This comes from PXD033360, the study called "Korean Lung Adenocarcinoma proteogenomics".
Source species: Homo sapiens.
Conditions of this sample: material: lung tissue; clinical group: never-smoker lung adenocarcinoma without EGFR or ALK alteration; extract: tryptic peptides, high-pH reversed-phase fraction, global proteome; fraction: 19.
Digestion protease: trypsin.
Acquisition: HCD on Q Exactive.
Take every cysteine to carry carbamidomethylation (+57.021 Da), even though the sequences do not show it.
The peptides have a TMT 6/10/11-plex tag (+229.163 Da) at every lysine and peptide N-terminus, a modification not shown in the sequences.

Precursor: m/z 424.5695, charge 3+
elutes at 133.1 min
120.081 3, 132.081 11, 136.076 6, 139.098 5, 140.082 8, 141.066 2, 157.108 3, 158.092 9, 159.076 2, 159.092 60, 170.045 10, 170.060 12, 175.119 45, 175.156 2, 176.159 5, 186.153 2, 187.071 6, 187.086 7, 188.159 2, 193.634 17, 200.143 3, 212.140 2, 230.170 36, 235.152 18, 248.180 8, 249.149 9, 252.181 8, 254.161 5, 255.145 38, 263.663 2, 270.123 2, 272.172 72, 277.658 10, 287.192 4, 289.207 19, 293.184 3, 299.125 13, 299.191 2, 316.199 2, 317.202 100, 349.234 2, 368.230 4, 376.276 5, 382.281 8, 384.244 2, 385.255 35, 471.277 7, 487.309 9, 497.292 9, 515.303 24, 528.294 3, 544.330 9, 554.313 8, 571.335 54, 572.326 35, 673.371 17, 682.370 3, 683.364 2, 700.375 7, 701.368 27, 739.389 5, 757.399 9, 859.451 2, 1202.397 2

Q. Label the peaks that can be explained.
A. 141.066 = internal TG-H2O | 157.108 = y1-H2O | 158.092 = y1-NH3 | 159.076 = internal TG | 159.092 = imm W | 175.119 = y1 | 187.071 = internal GE | 230.170 = intact tag | 254.161 = y2-H2O | 255.145 = y2-NH3 | 272.172 = y2 | 277.658 = y4-NH3²⁺ | 289.207 = a1 | 317.202 = b1 | 368.230 = y3-NH3 | 385.255 = y3 | 487.309 = a3 | 497.292 = b3-H2O | 515.303 = b3 | 544.330 = a4 | 554.313 = b4-H2O | 571.335 = y4 | 572.326 = b4 | 673.371 = a5 | 682.370 = y5-H2O | 700.375 = y5 | 701.368 = b5 | 739.389 = y6-H2O | 757.399 = y6

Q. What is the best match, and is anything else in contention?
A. SPTGEWLPR
Estimated probability: 99%
Alternative assignments: none

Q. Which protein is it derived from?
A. Pulmonary surfactant-associated protein B (SFTPB, P07988), residues 287 to 295.

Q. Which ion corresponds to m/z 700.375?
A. m/z 700.375 is due to y5, that is, the last 5 residues (EWLPR), charge 1+.

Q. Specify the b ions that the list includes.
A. b1, b3, b4 and b5.

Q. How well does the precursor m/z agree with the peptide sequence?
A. The error is -0.5 ppm, given a calculated m/z of 424.5697.